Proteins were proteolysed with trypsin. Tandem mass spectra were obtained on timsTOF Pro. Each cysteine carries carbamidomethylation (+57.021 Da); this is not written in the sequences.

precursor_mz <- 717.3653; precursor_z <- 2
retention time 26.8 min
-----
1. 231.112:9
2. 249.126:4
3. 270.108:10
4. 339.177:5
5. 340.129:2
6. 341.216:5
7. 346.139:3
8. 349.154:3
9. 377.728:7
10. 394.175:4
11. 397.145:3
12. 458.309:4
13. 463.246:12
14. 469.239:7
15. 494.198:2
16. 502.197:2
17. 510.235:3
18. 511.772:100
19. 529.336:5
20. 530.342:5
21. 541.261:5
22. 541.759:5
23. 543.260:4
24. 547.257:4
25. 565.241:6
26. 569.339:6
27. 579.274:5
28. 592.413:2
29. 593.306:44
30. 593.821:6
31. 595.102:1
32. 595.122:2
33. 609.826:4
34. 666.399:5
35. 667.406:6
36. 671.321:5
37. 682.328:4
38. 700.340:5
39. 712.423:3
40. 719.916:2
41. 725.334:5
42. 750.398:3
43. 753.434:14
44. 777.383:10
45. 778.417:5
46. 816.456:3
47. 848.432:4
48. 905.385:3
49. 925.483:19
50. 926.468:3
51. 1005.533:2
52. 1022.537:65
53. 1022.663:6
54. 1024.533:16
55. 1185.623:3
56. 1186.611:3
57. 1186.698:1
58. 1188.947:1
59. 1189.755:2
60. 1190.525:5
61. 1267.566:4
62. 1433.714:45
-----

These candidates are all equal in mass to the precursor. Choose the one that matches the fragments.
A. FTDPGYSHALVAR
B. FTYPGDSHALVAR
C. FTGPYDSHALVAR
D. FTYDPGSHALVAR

B - FTYPGDSHALVAR. How many b and y ions does each candidate match? 8 for A, 12 for B, 8 for C and 10 for D.

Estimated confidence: secure
Peaks accounted for:
| m/z | ion |
|---|---|
| 511.772 | y10++ |
| 1022.537 | y10 |
| 1433.714 | parent |
| 593.306 | y11++ |
| 925.483 | y9 |
| 753.434 | y7 |
| 463.246 | y9++ |
| 270.108 | PGD internal |
| 231.112 | b2-H2O |
| 565.241 | PGDSHA internal |
| 529.336 | y5 |
| 666.399 | y6 |
| 249.126 | b2 |
| 394.175 | b3-H2O |
| 458.309 | y4 |
| 397.145 | GDSH internal |
| 905.385 | b8 |
| 1185.623 | y11 |
| 494.198 | PGDSH internal |